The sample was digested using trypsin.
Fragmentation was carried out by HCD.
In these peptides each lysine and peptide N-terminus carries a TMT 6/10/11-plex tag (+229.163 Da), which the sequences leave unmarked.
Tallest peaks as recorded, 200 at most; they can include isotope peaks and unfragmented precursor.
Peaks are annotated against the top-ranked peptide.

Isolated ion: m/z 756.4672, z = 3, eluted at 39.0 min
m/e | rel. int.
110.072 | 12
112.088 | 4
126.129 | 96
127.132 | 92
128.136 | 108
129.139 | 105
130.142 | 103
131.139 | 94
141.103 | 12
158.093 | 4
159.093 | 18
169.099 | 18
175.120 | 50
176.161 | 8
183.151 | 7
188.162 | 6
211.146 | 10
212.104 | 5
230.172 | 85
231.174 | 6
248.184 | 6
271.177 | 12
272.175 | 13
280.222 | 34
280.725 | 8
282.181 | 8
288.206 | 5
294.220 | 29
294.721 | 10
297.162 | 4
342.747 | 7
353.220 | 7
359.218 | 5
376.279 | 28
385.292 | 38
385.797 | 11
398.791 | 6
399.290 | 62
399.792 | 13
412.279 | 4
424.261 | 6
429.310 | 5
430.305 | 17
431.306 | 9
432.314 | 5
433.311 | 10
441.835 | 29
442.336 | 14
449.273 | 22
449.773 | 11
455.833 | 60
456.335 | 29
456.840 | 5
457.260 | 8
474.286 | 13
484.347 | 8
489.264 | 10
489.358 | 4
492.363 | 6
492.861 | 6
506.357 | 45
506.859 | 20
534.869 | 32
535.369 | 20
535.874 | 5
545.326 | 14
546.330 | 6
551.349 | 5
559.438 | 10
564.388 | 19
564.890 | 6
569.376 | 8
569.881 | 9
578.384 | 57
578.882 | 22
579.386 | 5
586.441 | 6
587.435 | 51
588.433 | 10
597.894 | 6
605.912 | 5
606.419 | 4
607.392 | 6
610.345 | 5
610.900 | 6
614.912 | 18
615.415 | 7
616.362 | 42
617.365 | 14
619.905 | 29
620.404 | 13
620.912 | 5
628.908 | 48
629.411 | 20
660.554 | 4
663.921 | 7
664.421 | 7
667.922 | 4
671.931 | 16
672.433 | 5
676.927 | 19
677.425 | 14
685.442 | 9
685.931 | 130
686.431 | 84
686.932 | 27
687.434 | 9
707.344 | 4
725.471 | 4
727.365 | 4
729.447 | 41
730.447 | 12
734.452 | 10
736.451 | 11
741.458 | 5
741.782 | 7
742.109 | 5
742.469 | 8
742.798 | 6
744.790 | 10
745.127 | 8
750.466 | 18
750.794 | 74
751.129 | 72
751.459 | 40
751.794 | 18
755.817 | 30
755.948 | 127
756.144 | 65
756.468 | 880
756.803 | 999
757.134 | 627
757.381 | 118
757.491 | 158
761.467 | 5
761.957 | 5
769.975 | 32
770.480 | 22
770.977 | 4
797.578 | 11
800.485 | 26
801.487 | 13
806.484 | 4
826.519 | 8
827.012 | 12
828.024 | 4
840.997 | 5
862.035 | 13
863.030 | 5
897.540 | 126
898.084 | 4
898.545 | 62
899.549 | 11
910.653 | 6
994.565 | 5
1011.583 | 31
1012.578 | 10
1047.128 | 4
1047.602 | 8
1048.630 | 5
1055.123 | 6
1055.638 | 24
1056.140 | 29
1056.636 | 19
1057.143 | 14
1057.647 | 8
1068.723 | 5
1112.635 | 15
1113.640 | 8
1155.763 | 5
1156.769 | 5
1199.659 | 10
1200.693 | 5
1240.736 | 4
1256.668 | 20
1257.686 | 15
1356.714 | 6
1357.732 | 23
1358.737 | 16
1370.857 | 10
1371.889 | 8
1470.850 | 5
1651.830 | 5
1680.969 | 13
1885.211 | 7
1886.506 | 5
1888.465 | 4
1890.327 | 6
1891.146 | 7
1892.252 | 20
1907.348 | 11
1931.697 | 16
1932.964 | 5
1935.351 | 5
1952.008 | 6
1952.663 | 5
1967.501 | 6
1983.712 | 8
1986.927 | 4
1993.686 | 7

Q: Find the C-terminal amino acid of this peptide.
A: The residue is arginine (R).

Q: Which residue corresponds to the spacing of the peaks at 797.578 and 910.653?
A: Observed 113.075, residue mass 113.084, matched to leucine or isoleucine (L/I).

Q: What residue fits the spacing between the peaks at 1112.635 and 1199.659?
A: Between the peaks lies a gap of 87.024, matching serine (S), for which the residue mass is 87.032.

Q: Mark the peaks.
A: 175.120 is y1 +R, 288.206 is y2 +L, 474.286 is y3 +W, 545.326 is y4 +A, 616.362 is y5 +A, 729.447 is y6 +I, 800.485 is y7 +A, 897.540 is y8 +P, 449.273 is y8^2+, 1011.583 is y9 +N, 1112.635 is y10 +T, 1199.659 is y11 +S, 1357.732 is y13 +TG, 1680.969 is y16 +PLL, 587.435 is b1 +K, 294.220 is b1^2+, 342.747 is b2^2+ +P, 797.578 is b3 +L, 399.290 is b3^2+, 910.653 is b4 +L, 455.833 is b4^2+, 506.357 is b5^2+ +T, 1068.723 is b6 +G, 534.869 is b6^2+, 1155.763 is b7 +S, 578.384 is b7^2+, 628.908 is b8^2+ +T, 1370.857 is b9 +N, 685.931 is b9^2+, 734.452 is b10^2+ +P, 769.975 is b11^2+ +A, 826.519 is b12^2+ +I, 862.035 is b13^2+ +A, 158.093 is y1-17, 271.177 is y2-17, 457.260 is y3-17, 994.565 is y9-17, 569.376 is b7-18^2+, 619.905 is b8-18^2+, 676.927 is b9-18^2+, 761.467 is b11-17^2+, 559.438 is a1, 750.466 is p-18^3+, 750.794 is p-17^3+, 756.468 is p^3+, 141.103 is internal-PA-28, 169.099 is internal-PA, 183.151 is internal-PL-28, 211.146 is internal-PL, 212.104 is internal-NP, 353.220 is internal-PAIA, 424.261 is internal-PAIAA, 112.088 is immonium R-17, 159.093 is immonium W, 230.172 is tag ion, 126.129 is tag reporter, 127.132 is tag reporter, 128.136 is tag reporter, 129.139 is tag reporter, 130.142 is tag reporter, 131.139 is tag reporter, 231.174 is tag ion isotope, 294.721 is b1^2+ isotope, 399.792 is b3^2+ isotope, 449.773 is y8^2+ isotope, 456.335 is b4^2+ isotope, 456.840 is b4^2+ 2nd isotope, 506.859 is b5^2+ isotope, 535.369 is b6^2+ isotope, 535.874 is b6^2+ 2nd isotope, 546.330 is y4 isotope, 569.881 is b7-18^2+ isotope, 578.882 is b7^2+ isotope, 579.386 is b7^2+ 2nd isotope, 588.433 is b1 isotope, 617.365 is y5 isotope, 620.404 is b8-18^2+ isotope, 629.411 is b8^2+ isotope, 677.425 is b9-18^2+ isotope, 686.431 is b9^2+ isotope, 686.932 is b9^2+ 2nd isotope, 687.434 is b9^2+ 3rd isotope, 730.447 is y6 isotope, 751.129 is p-17^3+ isotope, 751.459 is p-17^3+ 2nd isotope, 751.794 is p-17^3+ 3rd isotope, 756.803 is p^3+ isotope, 757.134 is p^3+ 2nd isotope, 770.480 is b11^2+ isotope, 770.977 is b11^2+ 2nd isotope, 801.487 is y7 isotope, 898.545 is y8 isotope, 899.549 is y8 2nd isotope, 1012.578 is y9 isotope, 1113.640 is y10 isotope, 1156.769 is b7 isotope, 1358.737 is y13 isotope

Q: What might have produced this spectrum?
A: {"KPLLTGSTNPAIAAWLR": 0.99}

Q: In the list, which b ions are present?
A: b1, b2, b3, b4, b5, b6, b7, b8, b9, b10, b11, b12 and b13.

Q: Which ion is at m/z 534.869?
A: m/z 534.869: b6^2+, the first 6 residues (KPLLTG), charge 2+.